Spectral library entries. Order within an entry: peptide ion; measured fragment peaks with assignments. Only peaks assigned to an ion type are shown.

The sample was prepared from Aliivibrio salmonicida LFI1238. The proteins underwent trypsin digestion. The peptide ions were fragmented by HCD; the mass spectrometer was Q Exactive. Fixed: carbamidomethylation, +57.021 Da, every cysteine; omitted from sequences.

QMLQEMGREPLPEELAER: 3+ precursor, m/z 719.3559
mass:158.092; int:7; ion:y1-NH3
mass:175.119; int:40; ion:y1
mass:199.108; int:10; ion:int(EP-CO)
mass:227.103; int:15; ion:int(EP)
mass:232.111; int:21; ion:a2
mass:242.096; int:31; ion:b2-H2O
mass:242.150; int:15; ion:int(LQ)
mass:243.080; int:6; ion:b2-NH3
mass:258.108; int:12; ion:int(QE)
mass:260.106; int:20; ion:b2
mass:343.173; int:7; ion:int(GRE)
mass:355.180; int:9; ion:b3-H2O
mass:356.145; int:11; ion:int(PEE)
mass:356.164; int:13; ion:b3-NH3
mass:373.190; int:17; ion:b3
mass:375.199; int:8; ion:y3
mass:422.214; int:35; ion:y7++
mass:474.213; int:10; ion:int(EMGR)
mass:484.219; int:6; ion:b4-NH3
mass:488.283; int:20; ion:y4
mass:543.247; int:8; ion:b9-H2O++
mass:591.773; int:7; ion:b10-H2O++
mass:613.265; int:8; ion:b5-NH3
mass:617.325; int:26; ion:y5
mass:698.365; int:25; ion:y12++
mass:713.351; int:54; ion:precursor-H2O+++
mass:746.367; int:19; ion:y6
mass:763.884; int:37; ion:y13++
mass:819.401; int:9; ion:y14-H2O++
mass:826.393; int:6; ion:y7-NH3
mass:828.406; int:38; ion:y14++
mass:843.420; int:100; ion:y7
mass:883.431; int:8; ion:y15-H2O++
mass:883.923; int:20; ion:y15-NH3++
mass:892.435; int:36; ion:y15++
mass:948.977; int:76; ion:y16++
mass:956.508; int:6; ion:y8
mass:1014.497; int:13; ion:y17++
mass:1053.558; int:23; ion:y9
mass:1086.469; int:18; ion:b9-NH3
mass:1296.608; int:11; ion:b11-NH3
Confidence in the match: 99%

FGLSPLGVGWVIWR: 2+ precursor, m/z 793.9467
mass:120.081; int:44; ion:F immonium
mass:129.102; int:4; ion:int(GV-CO)
mass:143.118; int:5; ion:int(GL-CO)
mass:157.097; int:10; ion:int(GV)
mass:159.091; int:7; ion:W immonium
mass:171.113; int:7; ion:int(GL)
mass:173.128; int:12; ion:int(LS-CO)
mass:175.119; int:26; ion:y1
mass:177.102; int:10; ion:a2
mass:183.113; int:4; ion:int(LS-H2O)
mass:183.149; int:46; ion:int(PL-CO)
mass:185.092; int:10; ion:int(SP)
mass:201.123; int:25; ion:int(LS)
mass:205.097; int:51; ion:b2
mass:211.144; int:27; ion:int(PL)
mass:240.134; int:8; ion:int(GLS-H2O)
mass:244.108; int:6; ion:int(GW)
mass:258.145; int:26; ion:int(GLS)
mass:268.165; int:23; ion:int(PLG)
mass:280.165; int:8; ion:int(LSP-H2O)
mass:298.176; int:7; ion:int(LSP)
mass:300.170; int:6; ion:b3-H2O
mass:318.181; int:25; ion:b3
mass:343.176; int:9; ion:int(VGW)
mass:344.171; int:6; ion:y2-NH3
mass:355.197; int:9; ion:int(GLSP)
mass:361.198; int:22; ion:y2
mass:367.233; int:11; ion:int(PLGV)
mass:377.218; int:6; ion:a4
mass:387.202; int:18; ion:b4-H2O
mass:405.213; int:18; ion:b4
mass:456.262; int:4; ion:int(GWVI)
mass:457.256; int:4; ion:y3-NH3
mass:474.282; int:18; ion:y3
mass:484.257; int:3; ion:b5-H2O
mass:502.266; int:5; ion:b5
mass:573.350; int:16; ion:y4
mass:591.843; int:18; ion:y10++
mass:610.335; int:4; ion:int(PLGVGW)
mass:759.429; int:13; ion:y5
mass:816.450; int:84; ion:y6
mass:915.519; int:20; ion:y7
mass:955.515; int:3; ion:y8-NH3
mass:972.540; int:81; ion:y8
mass:1085.625; int:27; ion:y9
mass:1165.656; int:4; ion:y10-NH3
mass:1182.678; int:100; ion:y10
mass:1269.710; int:19; ion:y11
Confidence in the match: 99%